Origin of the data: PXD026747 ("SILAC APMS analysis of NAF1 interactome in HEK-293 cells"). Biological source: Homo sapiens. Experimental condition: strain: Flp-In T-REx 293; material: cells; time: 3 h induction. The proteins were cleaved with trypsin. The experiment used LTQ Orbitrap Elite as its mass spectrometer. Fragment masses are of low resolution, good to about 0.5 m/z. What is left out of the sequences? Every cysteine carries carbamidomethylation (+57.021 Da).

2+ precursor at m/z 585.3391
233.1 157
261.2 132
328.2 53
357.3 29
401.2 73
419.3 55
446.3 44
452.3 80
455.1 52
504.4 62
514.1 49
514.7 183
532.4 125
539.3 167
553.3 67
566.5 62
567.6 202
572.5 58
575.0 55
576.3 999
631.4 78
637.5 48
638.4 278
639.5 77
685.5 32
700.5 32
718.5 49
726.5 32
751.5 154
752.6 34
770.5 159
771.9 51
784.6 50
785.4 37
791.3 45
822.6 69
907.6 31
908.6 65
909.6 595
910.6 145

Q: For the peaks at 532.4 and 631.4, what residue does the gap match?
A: The spacing of 99.0 matches valine (V), whose residue mass is 99.1.

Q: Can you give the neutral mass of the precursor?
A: Result 1168.664 Da; calc: (m/z − 1.00728) × 2.

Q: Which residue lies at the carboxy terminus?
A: Residue: lysine (K).

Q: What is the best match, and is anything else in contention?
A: FLSAIVSSVDK[Label:2H(4)]
ID confidence: 99%

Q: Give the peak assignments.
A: 452.3 y4; 539.3 y5; 638.4 y6; 751.5 y7; 822.6 y8; 909.6 y9; 261.2 b2; 419.3 b4; 532.4 b5; 631.4 b6; 718.5 b7; 401.2 b4-H2O; 700.5 b7-H2O; 233.1 a2; 504.4 a5; 576.3 p-H2O(2+); 639.5 y6 isotope; 752.6 y7 isotope; 910.6 y9 isotope

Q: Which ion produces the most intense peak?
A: For m/z 576.3, the assignment is p-H2O(2+): the whole peptide after loss of water.

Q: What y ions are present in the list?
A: y4, y5, y6, y7, y8 and y9.

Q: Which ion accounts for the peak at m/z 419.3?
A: The signal at m/z 419.3 corresponds to b4, namely the first 4 residues (FLSA), charge 1+.

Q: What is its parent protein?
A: Ras GTPase-activating-like protein IQGAP1 (IQGAP1, P46940), residues 1145 to 1155.